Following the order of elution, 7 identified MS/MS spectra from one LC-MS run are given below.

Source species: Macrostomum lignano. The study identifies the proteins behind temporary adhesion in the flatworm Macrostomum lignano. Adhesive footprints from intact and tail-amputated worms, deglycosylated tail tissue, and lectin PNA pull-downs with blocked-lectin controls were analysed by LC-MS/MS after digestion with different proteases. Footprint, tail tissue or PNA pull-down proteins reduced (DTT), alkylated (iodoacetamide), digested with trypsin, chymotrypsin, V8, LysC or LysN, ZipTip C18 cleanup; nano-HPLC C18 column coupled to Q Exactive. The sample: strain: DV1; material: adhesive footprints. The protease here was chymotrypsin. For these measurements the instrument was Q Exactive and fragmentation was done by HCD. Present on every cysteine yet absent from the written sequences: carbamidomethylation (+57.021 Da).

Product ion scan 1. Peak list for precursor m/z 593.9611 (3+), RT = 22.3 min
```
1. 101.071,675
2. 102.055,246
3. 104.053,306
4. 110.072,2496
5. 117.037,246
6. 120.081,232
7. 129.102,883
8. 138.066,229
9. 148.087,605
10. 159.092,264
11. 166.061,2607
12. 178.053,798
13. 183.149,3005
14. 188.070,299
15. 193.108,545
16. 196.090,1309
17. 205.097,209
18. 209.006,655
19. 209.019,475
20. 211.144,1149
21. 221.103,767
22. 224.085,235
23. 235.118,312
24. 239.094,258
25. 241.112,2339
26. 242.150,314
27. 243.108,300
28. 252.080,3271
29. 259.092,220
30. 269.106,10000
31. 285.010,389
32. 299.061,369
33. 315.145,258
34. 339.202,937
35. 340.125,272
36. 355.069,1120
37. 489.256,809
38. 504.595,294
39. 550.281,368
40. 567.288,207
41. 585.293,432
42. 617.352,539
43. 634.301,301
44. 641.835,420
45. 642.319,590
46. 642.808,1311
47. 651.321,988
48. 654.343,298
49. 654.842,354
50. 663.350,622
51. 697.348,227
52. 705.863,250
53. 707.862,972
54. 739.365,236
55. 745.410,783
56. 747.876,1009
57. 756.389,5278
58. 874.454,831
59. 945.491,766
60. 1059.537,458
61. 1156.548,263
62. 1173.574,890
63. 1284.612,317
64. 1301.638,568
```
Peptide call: MHPIQNNAEQKRQW [99%]
Assigned peaks: 205.097 -> y1, 489.256 -> y3, 617.352 -> y4, 745.410 -> y5, 874.454 -> y6, 945.491 -> y7, 1059.537 -> y8, 1173.574 -> y9, 1301.638 -> y10, 651.321 -> y10^2+, 707.862 -> y11^2+, 756.389 -> y12^2+, 504.595 -> y12^3+, 550.281 -> y13^3+, 269.106 -> b2, 315.145 -> y2-H2O, 1156.548 -> y9-NH3, 1284.612 -> y10-NH3, 642.319 -> y10-H2O^2+, 642.808 -> y10-NH3^2+, 747.876 -> y12-NH3^2+, 241.112 -> a2, 183.149 -> internal-PI-CO, 211.144 -> internal-PI, 235.118 -> internal-HP, 242.150 -> internal-IQ, 243.108 -> internal-QN, 339.202 -> internal-PIQ, 567.288 -> internal-PIQNN, 101.071 -> immonium Q, 102.055 -> immonium E, 104.053 -> immonium M, 110.072 -> immonium H, 159.092 -> immonium W

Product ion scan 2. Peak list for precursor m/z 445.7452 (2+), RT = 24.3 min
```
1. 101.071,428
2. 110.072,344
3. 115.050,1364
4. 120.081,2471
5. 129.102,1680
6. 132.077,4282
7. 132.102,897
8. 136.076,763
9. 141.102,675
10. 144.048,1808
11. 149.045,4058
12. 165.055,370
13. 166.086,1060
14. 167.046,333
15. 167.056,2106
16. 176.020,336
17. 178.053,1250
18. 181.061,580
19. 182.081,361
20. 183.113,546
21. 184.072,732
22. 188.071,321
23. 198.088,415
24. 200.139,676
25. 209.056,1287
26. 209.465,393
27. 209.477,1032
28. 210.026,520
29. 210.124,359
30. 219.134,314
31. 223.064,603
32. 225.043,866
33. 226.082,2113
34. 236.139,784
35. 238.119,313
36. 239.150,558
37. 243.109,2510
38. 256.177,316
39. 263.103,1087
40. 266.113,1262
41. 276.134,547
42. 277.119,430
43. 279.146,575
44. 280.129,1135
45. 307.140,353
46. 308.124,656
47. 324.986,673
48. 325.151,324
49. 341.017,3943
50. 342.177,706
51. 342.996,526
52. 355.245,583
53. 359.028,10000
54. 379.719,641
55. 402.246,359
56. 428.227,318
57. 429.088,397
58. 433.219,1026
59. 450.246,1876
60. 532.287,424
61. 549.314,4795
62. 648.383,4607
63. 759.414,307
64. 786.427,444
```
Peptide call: NQVVRQF [99%]
Assigned peaks: 166.086 -> y1, 450.246 -> y3, 549.314 -> y4, 648.383 -> y5, 243.109 -> b2, 342.177 -> b3, 276.134 -> y2-H2O, 277.119 -> y2-NH3, 433.219 -> y3-NH3, 532.287 -> y4-NH3, 759.414 -> y6-NH3, 226.082 -> b2-NH3, 325.151 -> b3-NH3, 355.245 -> internal-VVR, 101.071 -> immonium Q, 120.081 -> immonium F

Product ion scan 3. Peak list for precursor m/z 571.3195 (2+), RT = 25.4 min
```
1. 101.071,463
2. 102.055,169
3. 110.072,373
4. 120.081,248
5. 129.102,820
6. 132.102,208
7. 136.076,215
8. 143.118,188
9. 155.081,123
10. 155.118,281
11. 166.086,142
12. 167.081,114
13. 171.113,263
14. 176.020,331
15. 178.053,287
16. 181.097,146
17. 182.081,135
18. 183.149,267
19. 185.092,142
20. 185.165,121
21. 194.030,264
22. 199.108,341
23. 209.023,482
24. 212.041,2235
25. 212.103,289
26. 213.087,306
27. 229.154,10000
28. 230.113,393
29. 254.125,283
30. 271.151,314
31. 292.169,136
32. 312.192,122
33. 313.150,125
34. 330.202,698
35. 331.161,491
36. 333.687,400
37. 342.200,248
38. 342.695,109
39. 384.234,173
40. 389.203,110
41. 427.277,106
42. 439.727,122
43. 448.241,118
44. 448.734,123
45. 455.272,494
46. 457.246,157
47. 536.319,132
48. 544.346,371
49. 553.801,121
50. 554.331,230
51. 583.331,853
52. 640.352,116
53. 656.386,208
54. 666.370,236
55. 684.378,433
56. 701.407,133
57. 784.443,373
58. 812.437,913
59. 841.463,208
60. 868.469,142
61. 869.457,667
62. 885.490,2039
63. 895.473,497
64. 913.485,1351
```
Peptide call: NRLAQTQTPL [99%]
Assigned peaks: 132.102 -> y1, 229.154 -> y2, 330.202 -> y3, 271.151 -> b2, 384.234 -> b3, 455.272 -> b4, 583.331 -> b5, 292.169 -> b5^2+, 684.378 -> b6, 342.695 -> b6^2+, 812.437 -> b7, 913.485 -> b8, 457.246 -> b8^2+, 312.192 -> y3-H2O, 254.125 -> b2-NH3, 666.370 -> b6-H2O, 333.687 -> b6-H2O^2+, 895.473 -> b8-H2O, 448.241 -> b8-H2O^2+, 448.734 -> b8-NH3^2+, 427.277 -> a4, 656.386 -> a6, 784.443 -> a7, 885.490 -> a8, 171.113 -> internal-TP-CO, 181.097 -> internal-TP-H2O, 199.108 -> internal-TP, 212.103 -> internal-QT-H2O, 230.113 -> internal-QT, 313.150 -> internal-TQT-H2O, 331.161 -> internal-TQT, 101.071 -> immonium Q

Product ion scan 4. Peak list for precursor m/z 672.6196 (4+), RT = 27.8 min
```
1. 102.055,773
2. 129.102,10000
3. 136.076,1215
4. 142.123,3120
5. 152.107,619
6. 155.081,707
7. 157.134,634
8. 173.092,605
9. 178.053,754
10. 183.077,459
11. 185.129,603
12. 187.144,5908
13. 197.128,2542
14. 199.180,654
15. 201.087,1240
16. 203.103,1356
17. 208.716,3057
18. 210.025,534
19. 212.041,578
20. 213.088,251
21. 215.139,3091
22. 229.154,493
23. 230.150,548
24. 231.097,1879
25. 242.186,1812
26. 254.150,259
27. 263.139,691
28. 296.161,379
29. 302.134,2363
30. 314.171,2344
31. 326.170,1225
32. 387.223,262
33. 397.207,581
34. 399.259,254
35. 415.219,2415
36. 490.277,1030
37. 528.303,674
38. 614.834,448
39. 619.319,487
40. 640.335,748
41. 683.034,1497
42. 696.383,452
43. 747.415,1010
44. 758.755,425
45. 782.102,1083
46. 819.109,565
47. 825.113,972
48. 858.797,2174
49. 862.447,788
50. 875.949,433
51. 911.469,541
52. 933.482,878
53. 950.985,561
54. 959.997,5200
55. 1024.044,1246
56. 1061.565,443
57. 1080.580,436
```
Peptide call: ITEALIKPATEETTKKADKEARPF [99%]
Assigned peaks: 263.139 -> y2, 490.277 -> y4, 619.319 -> y5, 747.415 -> y6, 862.447 -> y7, 933.482 -> y8, 1061.565 -> y9, 696.383 -> y12^2+, 875.949 -> y15^2+, 911.469 -> y16^2+, 959.997 -> y17^2+, 640.335 -> y17^3+, 1024.044 -> y18^2+, 683.034 -> y18^3+, 1080.580 -> y19^2+, 782.102 -> y21^3+, 825.113 -> y22^3+, 858.797 -> y23^3+, 215.139 -> b2, 415.219 -> b4, 528.303 -> b5, 950.985 -> y17-H2O^2+, 197.128 -> b2-H2O, 326.170 -> b3-H2O, 397.207 -> b4-H2O, 187.144 -> a2, 387.223 -> a4, 155.081 -> internal-AT-H2O, 157.134 -> internal-AL-CO, 173.092 -> internal-AT, 183.077 -> internal-EA-H2O, 185.129 -> internal-AL, 201.087 -> internal-EA, 203.103 -> internal-TT, 213.088 -> internal-TE-H2O, 230.150 -> internal-TK, 231.097 -> internal-TE, 242.186 -> internal-IK, 296.161 -> internal-EAL-H2O, 302.134 -> internal-TEA, 314.171 -> internal-EAL, 102.055 -> immonium E

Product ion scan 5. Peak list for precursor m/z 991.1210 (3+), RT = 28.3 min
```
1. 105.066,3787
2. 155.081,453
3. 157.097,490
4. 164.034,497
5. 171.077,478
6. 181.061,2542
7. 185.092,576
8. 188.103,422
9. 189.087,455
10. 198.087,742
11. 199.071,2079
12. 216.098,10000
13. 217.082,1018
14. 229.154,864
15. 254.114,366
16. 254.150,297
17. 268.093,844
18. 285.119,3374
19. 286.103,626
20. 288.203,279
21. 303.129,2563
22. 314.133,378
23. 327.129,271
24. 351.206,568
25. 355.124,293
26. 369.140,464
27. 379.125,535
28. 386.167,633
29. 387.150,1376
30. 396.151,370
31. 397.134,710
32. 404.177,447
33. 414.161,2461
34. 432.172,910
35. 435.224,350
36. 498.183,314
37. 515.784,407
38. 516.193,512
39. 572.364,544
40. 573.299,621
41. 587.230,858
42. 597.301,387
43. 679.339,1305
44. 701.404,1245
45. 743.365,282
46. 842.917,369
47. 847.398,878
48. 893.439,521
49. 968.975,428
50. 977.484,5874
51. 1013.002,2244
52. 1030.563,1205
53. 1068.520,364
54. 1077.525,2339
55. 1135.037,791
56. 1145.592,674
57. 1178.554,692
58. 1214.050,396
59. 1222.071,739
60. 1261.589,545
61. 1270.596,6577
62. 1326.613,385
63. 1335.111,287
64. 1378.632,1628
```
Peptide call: SQSEPSSDEAPATAQQPDDLTDEQRRL [99%]
Assigned peaks: 288.203 -> y2, 572.364 -> y4, 701.404 -> y5, 351.206 -> y5^2+, 1030.563 -> y8, 515.784 -> y8^2+, 1145.592 -> y9, 573.299 -> y9^2+, 679.339 -> y11^2+, 743.365 -> y12^2+, 842.917 -> y14^2+, 893.439 -> y15^2+, 977.484 -> y17^2+, 1013.002 -> y18^2+, 1077.525 -> y19^2+, 1135.037 -> y20^2+, 1178.554 -> y21^2+, 1222.071 -> y22^2+, 1270.596 -> y23^2+, 1335.111 -> y24^2+, 1378.632 -> y25^2+, 216.098 -> b2, 303.129 -> b3, 432.172 -> b4, 968.975 -> y17-NH3^2+, 1068.520 -> y19-H2O^2+, 1261.589 -> y23-H2O^2+, 1326.613 -> y24-NH3^2+, 198.087 -> b2-H2O, 199.071 -> b2-NH3, 285.119 -> b3-H2O, 286.103 -> b3-NH3, 414.161 -> b4-H2O, 188.103 -> a2, 404.177 -> a4, 157.097 -> internal-PS-CO, 185.092 -> internal-PS, 189.087 -> internal-SE-CO, 217.082 -> internal-SE, 314.133 -> internal-SEP, 387.150 -> internal-PSSD, 516.193 -> internal-PSSDE, 587.230 -> internal-PSSDEA, 597.301 -> internal-PATAQQ

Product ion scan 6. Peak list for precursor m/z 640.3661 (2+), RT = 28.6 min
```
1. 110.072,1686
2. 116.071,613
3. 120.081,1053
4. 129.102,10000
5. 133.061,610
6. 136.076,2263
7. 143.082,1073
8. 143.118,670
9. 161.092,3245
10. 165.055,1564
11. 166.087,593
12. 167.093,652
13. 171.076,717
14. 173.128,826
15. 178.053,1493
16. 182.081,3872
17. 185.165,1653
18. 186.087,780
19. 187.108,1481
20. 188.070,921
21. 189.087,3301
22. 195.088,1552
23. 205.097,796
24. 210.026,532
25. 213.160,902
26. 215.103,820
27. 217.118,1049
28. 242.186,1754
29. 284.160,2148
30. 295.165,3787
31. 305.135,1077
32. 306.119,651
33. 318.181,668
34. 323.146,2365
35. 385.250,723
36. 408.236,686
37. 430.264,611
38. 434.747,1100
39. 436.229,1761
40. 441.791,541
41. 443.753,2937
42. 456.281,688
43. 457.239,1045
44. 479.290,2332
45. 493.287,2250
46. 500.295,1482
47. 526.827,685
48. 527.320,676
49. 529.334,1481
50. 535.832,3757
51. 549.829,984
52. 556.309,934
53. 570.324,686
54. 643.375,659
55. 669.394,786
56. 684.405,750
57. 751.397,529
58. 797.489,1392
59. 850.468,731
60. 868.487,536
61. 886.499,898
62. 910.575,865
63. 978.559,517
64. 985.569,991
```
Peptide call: TSLKVNKDVLY [99%]
Assigned peaks: 182.081 -> y1, 295.165 -> y2, 751.397 -> y6, 850.468 -> y7, 978.559 -> y8, 189.087 -> b2, 430.264 -> b4, 529.334 -> b5, 643.375 -> b6, 886.499 -> b8, 443.753 -> b8^2+, 985.569 -> b9, 493.287 -> b9^2+, 549.829 -> b10^2+, 171.076 -> b2-H2O, 284.160 -> b3-H2O, 868.487 -> b8-H2O, 434.747 -> b8-H2O^2+, 161.092 -> a2, 456.281 -> internal-KDVL, 457.239 -> internal-VNKD, 136.076 -> immonium Y

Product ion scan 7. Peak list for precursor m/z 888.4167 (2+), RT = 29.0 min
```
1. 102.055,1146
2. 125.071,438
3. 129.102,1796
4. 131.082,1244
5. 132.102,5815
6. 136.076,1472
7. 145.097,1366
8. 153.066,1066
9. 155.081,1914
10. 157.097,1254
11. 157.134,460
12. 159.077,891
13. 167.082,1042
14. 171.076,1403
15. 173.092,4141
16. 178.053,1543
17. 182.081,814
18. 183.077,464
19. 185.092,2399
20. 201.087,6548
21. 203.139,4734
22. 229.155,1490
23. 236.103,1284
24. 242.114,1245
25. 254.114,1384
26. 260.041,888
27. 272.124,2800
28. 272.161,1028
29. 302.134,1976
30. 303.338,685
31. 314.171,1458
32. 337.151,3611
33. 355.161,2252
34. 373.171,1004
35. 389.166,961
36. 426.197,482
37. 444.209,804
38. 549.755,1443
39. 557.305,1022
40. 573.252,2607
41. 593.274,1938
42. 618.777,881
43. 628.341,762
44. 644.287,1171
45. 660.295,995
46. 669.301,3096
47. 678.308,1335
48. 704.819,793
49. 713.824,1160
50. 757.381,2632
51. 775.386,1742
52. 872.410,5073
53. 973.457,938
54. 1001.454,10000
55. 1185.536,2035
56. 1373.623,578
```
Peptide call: SAIERAEDEPSSTAEAL [99%]
Assigned peaks: 132.102 -> y1, 203.139 -> y2, 775.386 -> y8, 159.077 -> b2, 272.161 -> b3, 557.305 -> b5, 628.341 -> b6, 757.381 -> b7, 872.410 -> b8, 1001.454 -> b9, 549.755 -> b10^2+, 1185.536 -> b11, 593.274 -> b11^2+, 1373.623 -> b13, 314.171 -> y3-H2O, 678.308 -> b13-H2O^2+, 713.824 -> b14-H2O^2+, 131.082 -> a2, 973.457 -> a9, 145.097 -> internal-TA-CO, 155.081 -> internal-TA-H2O, 157.097 -> internal-PS-CO, 167.082 -> internal-PS-H2O, 173.092 -> internal-TA, 183.077 -> internal-AE-H2O, 185.092 -> internal-PS, 201.087 -> internal-AE, 254.114 -> internal-PSS-H2O, 272.124 -> internal-PSS, 302.134 -> internal-TAE, 373.171 -> internal-PSST, 389.166 -> internal-STAE, 444.209 -> internal-PSSTA, 573.252 -> internal-PSSTAE, 102.055 -> immonium E